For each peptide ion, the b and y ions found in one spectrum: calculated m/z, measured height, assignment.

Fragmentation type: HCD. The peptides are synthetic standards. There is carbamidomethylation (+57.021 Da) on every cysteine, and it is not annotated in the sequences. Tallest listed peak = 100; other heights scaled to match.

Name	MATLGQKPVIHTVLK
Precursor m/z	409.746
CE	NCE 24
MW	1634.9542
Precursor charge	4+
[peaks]
147.113 (I=10) = y1
203.085 (I=9) = b2
260.197 (I=4) = y2
299.190 (I=4) = y5++
304.133 (I=1) = b3
355.732 (I=1) = y6++
359.265 (I=1) = y3
407.256 (I=5) = y11+++
444.950 (I=16) = y12+++
453.792 (I=11) = y8++
460.313 (I=9) = y4
463.760 (I=7) = b9++
478.633 (I=42) = y13+++
502.312 (I=100) = y14+++
517.840 (I=2) = y9++
597.372 (I=8) = y5
610.380 (I=37) = y11++
666.922 (I=31) = y12++
710.456 (I=4) = y6
717.446 (I=4) = y13++
906.577 (I=8) = y8
926.513 (I=2) = b9
//

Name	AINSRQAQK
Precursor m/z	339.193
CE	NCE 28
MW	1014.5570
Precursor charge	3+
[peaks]
147.113 (I=56) = y1
185.128 (I=10) = b2
359.204 (I=18) = y6++
416.225 (I=100) = y7++
472.767 (I=24) = y8++
670.363 (I=7) = b6
//

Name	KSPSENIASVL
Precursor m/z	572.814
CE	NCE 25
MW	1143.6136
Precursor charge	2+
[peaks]
132.102 (I=39) = y1
216.134 (I=6) = b2
231.170 (I=43) = y2
318.202 (I=12) = y3
322.156 (I=1) = b6++
378.698 (I=14) = b7++
389.239 (I=6) = y4
400.219 (I=2) = b4
414.217 (I=23) = b8++
457.733 (I=34) = b9++
502.324 (I=1) = y5
507.267 (I=13) = b10++
529.262 (I=4) = b5
616.366 (I=1) = y6
643.305 (I=13) = b6
756.389 (I=32) = b7
827.426 (I=47) = b8
914.458 (I=100) = b9
929.494 (I=5) = y9
1013.526 (I=61) = b10
//

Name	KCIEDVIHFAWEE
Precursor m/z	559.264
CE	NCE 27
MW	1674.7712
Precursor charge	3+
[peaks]
148.060 (I=100) = y1
277.103 (I=5) = y2
289.133 (I=4) = b2
402.217 (I=2) = b3
463.182 (I=1) = y3
498.253 (I=24) = b8++
531.260 (I=3) = b4
534.219 (I=2) = y4
571.787 (I=34) = b9++
607.305 (I=92) = b10++
646.286 (I=6) = b5
700.345 (I=64) = b11++
745.355 (I=4) = b6
764.866 (I=86) = b12++
858.439 (I=8) = b7
995.498 (I=6) = b8
1142.566 (I=2) = b9
1213.603 (I=4) = b10
//

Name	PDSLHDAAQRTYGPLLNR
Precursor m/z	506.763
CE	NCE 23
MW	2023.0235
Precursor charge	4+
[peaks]
175.119 (I=2) = y1
213.087 (I=7) = b2
275.635 (I=34) = b5++
289.162 (I=4) = y2
300.119 (I=1) = b3
306.695 (I=10) = y5++
333.148 (I=45) = b6++
335.206 (I=4) = y6++
368.667 (I=18) = b7++
402.246 (I=19) = y3
404.185 (I=5) = b8++
413.203 (I=5) = b4
452.549 (I=3) = b12+++
471.557 (I=15) = b13+++
492.264 (I=1) = y13+++
503.908 (I=1) = b14+++
515.330 (I=11) = y4
537.950 (I=11) = y14+++
541.602 (I=2) = b15+++
545.312 (I=4) = y9++
550.262 (I=4) = b5
575.645 (I=2) = y15+++
596.789 (I=4) = b11++
604.655 (I=32) = y16+++
609.341 (I=16) = y10++
612.383 (I=5) = y5
642.998 (I=100) = y17+++
644.860 (I=46) = y11++
669.404 (I=4) = y6
678.321 (I=3) = b12++
680.378 (I=45) = y12++
706.831 (I=38) = b13++
737.892 (I=52) = y13++
806.421 (I=1) = y14++
811.900 (I=7) = b15++
832.468 (I=2) = y7
//

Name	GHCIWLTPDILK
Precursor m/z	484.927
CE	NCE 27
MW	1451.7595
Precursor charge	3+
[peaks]
147.113 (I=7) = y1
178.063 (I=3) = b3++
187.144 (I=2) = y3++
195.088 (I=14) = b2
260.197 (I=7) = y2
293.184 (I=29) = y5++
327.644 (I=19) = b5++
343.708 (I=11) = y6++
355.118 (I=17) = b3
373.281 (I=11) = y3
384.187 (I=7) = b6++
434.710 (I=12) = b7++
468.202 (I=30) = b4
488.308 (I=8) = y4
585.361 (I=100) = y5
654.282 (I=34) = b5
686.408 (I=55) = y6
767.366 (I=23) = b6
799.492 (I=22) = y7
868.413 (I=3) = b7
985.572 (I=1) = y8
//

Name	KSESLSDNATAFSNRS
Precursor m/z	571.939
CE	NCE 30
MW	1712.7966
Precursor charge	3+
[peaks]
106.050 (I=2) = y1
173.092 (I=6) = b3++
216.134 (I=2) = b2
262.151 (I=1) = y2
305.651 (I=12) = y5++
341.169 (I=2) = y6++
345.177 (I=3) = b3
374.180 (I=1) = b7++
376.194 (I=9) = y3
391.693 (I=4) = y7++
431.201 (I=7) = b8++
432.209 (I=3) = b4
463.226 (I=53) = y4
466.720 (I=14) = b9++
517.243 (I=9) = b10++
545.293 (I=11) = b5
552.762 (I=2) = b11++
610.294 (I=100) = y5
632.325 (I=6) = b6
681.331 (I=70) = y6
747.352 (I=16) = b7
782.379 (I=39) = y7
804.884 (I=1) = b15++
853.416 (I=3) = y8
861.395 (I=26) = b8
932.432 (I=21) = b9
1033.480 (I=4) = b10
1104.517 (I=5) = b11
//

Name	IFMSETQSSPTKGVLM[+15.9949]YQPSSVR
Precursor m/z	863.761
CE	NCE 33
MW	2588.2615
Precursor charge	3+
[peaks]
175.119 (I=19) = y1
261.160 (I=100) = b2
274.187 (I=3) = y2
361.219 (I=5) = y3
392.200 (I=6) = b3
448.251 (I=4) = y4
479.232 (I=4) = b4
492.234 (I=2) = y8++
545.304 (I=96) = y5
608.275 (I=2) = b5
673.363 (I=21) = y6
690.869 (I=8) = y12++
709.323 (I=1) = b6
741.393 (I=4) = y13++
789.919 (I=25) = y14++
833.435 (I=11) = y15++
836.426 (I=36) = y7
876.951 (I=16) = y16++
940.980 (I=5) = y17++
983.461 (I=15) = y8
991.504 (I=18) = y18++
1056.026 (I=6) = y19++
1096.546 (I=18) = y9
1099.542 (I=23) = y20++
1158.548 (I=6) = b21++
1165.062 (I=20) = y21++
1195.614 (I=4) = y10
1238.596 (I=6) = y22++
1252.635 (I=19) = y11
1380.730 (I=3) = y12
1481.778 (I=2) = y13
1493.730 (I=2) = b14
1578.831 (I=10) = y14
1752.895 (I=2) = y16
//

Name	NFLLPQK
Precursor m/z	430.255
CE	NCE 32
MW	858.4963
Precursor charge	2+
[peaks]
147.113 (I=7) = y1
262.119 (I=11) = b2
275.171 (I=7) = y2
372.224 (I=100) = y3
373.234 (I=10) = y6++
375.203 (I=11) = b3
485.308 (I=29) = y4
598.392 (I=16) = y5
745.461 (I=3) = y6
//

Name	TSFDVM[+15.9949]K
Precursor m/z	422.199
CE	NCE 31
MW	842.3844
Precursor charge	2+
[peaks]
147.113 (I=22) = y1
189.087 (I=65) = b2
294.148 (I=48) = y2
328.160 (I=13) = y5++
371.676 (I=3) = y6++
393.217 (I=41) = y3
508.244 (I=64) = y4
550.251 (I=3) = b5
655.312 (I=100) = y5
742.344 (I=48) = y6
//

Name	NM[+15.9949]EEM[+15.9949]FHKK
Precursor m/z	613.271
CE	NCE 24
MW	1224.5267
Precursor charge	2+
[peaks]
147.113 (I=54) = y1
262.086 (I=87) = b2
275.208 (I=42) = y2
391.128 (I=12) = b3
540.218 (I=45) = b8++
556.249 (I=17) = y8++
706.370 (I=14) = y5
835.413 (I=40) = y6
951.333 (I=17) = b7
964.456 (I=100) = y7
1079.428 (I=20) = b8
//

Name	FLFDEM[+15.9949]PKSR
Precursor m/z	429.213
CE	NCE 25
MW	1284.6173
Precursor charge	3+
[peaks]
175.119 (I=1) = y1
244.153 (I=1) = y4++
261.160 (I=10) = b2
262.151 (I=1) = y2
317.671 (I=2) = y5++
382.192 (I=10) = y6++
390.246 (I=1) = y3
439.705 (I=13) = y7++
487.299 (I=11) = y4
513.240 (I=100) = y8++
523.255 (I=1) = b4
569.782 (I=17) = y9++
634.334 (I=2) = y5
763.377 (I=2) = y6
878.404 (I=2) = y7
1025.472 (I=1) = y8
//